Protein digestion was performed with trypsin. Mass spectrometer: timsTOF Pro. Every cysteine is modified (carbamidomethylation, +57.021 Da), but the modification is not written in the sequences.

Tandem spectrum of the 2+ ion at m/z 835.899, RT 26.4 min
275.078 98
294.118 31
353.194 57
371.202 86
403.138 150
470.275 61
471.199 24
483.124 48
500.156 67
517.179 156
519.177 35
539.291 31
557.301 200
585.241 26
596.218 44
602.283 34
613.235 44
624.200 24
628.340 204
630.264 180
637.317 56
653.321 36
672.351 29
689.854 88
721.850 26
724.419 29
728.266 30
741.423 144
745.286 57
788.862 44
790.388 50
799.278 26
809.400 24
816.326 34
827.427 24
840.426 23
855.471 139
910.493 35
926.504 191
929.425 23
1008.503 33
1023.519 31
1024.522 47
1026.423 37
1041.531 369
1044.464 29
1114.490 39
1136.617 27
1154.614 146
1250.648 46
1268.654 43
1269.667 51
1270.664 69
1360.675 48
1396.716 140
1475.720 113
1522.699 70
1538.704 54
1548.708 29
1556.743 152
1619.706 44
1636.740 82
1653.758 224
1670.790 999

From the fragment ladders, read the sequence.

Precursor record: m/z 835.899 | charge 2+ | neutral mass 1669.783 Da.

The y-ion series, read from the C-terminus, with a start of 19.018 (water plus a proton):
y? 371.202: +352.184 = residues not identified by this step
y? 470.275: +99.073 = V
y? 557.301: +87.026 = S
y? 628.340: +71.039 = A
y? 741.423: +113.083 = L/I
y? 855.471: +114.048 = N
y? 926.504: +71.033 = A
y? 1041.531: +115.027 = D
y? 1154.614: +113.083 = L/I
y? 1268.654: +114.040 = N
y? 1396.716: +128.062 = Q
y? 1556.743: +160.027 = C(+57.02)
From the last y ion up to MH+: 114.05 = N

We read the b series from the N-terminus, starting from a proton (1.007):
b2 275.078: +274.071 = a gap that fits C(+57.02) + N (order open)
b3 403.138: +128.060 = Q
b4 517.179: +114.041 = N
b5 630.264: +113.085 = L/I
b6 745.286: +115.022 = D
b7 816.326: +71.040 = A
b? 1114.490: +298.164 = residues not identified by this step

That gives NCQNLDANLASV{352.184}; these steps do not settle the rest. Each L may be isoleucine.

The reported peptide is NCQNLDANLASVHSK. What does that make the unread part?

352.184 = HSK (calculated 352.186)
Total: 1669.784 Da calculated, 1669.783 Da from the precursor.

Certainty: very high
Explained peaks: 371.202 = y3, 470.275 = y4, 557.301 = y5, 628.340 = y6, 741.423 = y7, 855.471 = y8, 926.504 = y9, 1041.531 = y10, 1154.614 = y11, 1268.654 = y12, 1396.716 = y13, 1556.743 = y14, 275.078 = b2, 403.138 = b3, 517.179 = b4, 630.264 = b5, 745.286 = b6, 816.326 = b7, 1114.490 = b10, 353.194 = y3-H2O, 539.291 = y5-H2O, 1023.519 = y10-H2O, 1250.648 = y12-H2O, 689.854 = y13-H2O++, 500.156 = b4-NH3, 613.235 = b5-NH3, 728.266 = b6-NH3, 1026.423 = b9-NH3, 1670.790 = p, 1269.667 = y12 iso1, 1270.664 = y12 iso2